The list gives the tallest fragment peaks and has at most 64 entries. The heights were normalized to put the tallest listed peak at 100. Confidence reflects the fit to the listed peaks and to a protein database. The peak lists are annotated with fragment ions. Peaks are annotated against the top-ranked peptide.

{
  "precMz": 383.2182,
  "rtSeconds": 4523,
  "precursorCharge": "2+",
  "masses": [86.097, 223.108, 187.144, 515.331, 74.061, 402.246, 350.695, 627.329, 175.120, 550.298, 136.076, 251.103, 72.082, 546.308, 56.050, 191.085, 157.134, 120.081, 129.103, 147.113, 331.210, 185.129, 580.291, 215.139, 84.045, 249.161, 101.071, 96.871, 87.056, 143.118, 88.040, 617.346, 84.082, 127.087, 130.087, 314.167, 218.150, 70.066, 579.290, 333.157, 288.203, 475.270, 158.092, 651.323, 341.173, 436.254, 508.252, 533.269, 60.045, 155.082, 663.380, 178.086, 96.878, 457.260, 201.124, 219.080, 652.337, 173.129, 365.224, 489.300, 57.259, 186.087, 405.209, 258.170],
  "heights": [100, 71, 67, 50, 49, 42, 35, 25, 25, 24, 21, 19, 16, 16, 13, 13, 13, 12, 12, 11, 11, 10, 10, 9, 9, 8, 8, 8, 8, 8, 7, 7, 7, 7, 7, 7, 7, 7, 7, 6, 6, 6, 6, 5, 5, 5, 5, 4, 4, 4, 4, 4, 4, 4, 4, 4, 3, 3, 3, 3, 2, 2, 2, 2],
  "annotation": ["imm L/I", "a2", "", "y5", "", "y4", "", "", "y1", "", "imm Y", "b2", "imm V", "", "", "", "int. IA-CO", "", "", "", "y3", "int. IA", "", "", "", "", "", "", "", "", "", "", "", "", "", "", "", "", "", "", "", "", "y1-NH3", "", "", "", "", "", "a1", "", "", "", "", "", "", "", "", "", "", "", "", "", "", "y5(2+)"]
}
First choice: SYIAGVR (probable, 95%)
Calculated mass: 764.4181 Da
Observed mass: 764.422 Da

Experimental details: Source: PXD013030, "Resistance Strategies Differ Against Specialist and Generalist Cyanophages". Sample conditions: organism: Synechococcus; treatment: cyanophage infection. Cleavage enzyme: trypsin. Run on Q Exactive, fragmented with HCD.